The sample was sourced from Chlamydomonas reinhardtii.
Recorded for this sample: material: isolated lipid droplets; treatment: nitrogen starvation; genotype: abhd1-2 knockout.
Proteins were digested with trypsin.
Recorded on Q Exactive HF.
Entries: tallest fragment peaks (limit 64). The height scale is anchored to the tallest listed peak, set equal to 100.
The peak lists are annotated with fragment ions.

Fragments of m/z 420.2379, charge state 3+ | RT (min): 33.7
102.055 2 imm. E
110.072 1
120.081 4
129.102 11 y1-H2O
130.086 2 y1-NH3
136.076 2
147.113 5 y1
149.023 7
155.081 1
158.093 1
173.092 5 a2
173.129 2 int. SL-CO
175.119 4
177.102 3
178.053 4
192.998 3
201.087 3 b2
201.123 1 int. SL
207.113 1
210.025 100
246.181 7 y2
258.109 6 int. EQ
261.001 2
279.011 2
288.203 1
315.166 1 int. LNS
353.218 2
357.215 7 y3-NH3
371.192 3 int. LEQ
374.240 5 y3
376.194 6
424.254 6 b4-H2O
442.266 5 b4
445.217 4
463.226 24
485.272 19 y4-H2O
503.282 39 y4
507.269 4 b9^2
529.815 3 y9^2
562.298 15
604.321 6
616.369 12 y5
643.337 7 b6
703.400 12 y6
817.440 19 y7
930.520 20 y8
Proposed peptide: AEKLNSLEQVK
Confidence: almost certain
PTMs: none
Molecular formula: C54H95N15O19
Theoretical neutral mass: 1257.6929 Da
Precursor error: -0.8 ppm
Intensity explained: 52%
Backbone bonds with an ion: 9 of 10
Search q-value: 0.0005
Protein match: Long-chain-fatty-acid--CoA ligase (CHLRE_03g182050v5, A8JH58)
Neutral mass: 1257.692 Da
Order not shown by the fragments: A1-E2